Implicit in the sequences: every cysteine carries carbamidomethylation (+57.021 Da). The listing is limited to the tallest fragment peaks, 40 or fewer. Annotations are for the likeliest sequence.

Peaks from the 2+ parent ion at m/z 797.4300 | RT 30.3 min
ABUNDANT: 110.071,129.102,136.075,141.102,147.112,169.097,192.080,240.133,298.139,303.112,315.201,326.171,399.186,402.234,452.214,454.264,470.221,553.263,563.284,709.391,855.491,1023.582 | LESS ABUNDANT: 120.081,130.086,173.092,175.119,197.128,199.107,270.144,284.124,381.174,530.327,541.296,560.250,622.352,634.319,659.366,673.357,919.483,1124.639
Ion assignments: y10 at 1023.58, b2 at 169.10, y1-H2O at 129.10, b3 at 298.14, a2 at 141.10, y8 at 855.49, y1 at 147.11, b4 at 399.19, y3 at 315.20, internal PVEK at 454.26, internal PVE at 326.17, b6-H2O at 553.26, y4 at 402.23, b5-H2O at 452.21, b5 at 470.22, y11 at 1124.64, y1-NH3 at 130.09, a3 at 270.14, b4-H2O at 381.17, y5 at 530.33, internal PV at 197.13, internal PAPVEK at 622.35, internal TA at 173.09, y6 at 659.37, internal PVEKS at 541.30, internal TP at 199.11
Top hit: PAETATPAPVEKSPAK 0.99
Elemental formula: C70H116N18O24
Mass error: +2.8 ppm
Explained intensity: 72%
Bond coverage: 11 of 15
Organism: Homo sapiens
Measured neutral mass: 1592.845 Da
Residues the ladder does not order: P1-A2, P7-A8, P9-V10, P14-A15

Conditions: The sample analysed here came from Homo sapiens. Fragmentation by HCD.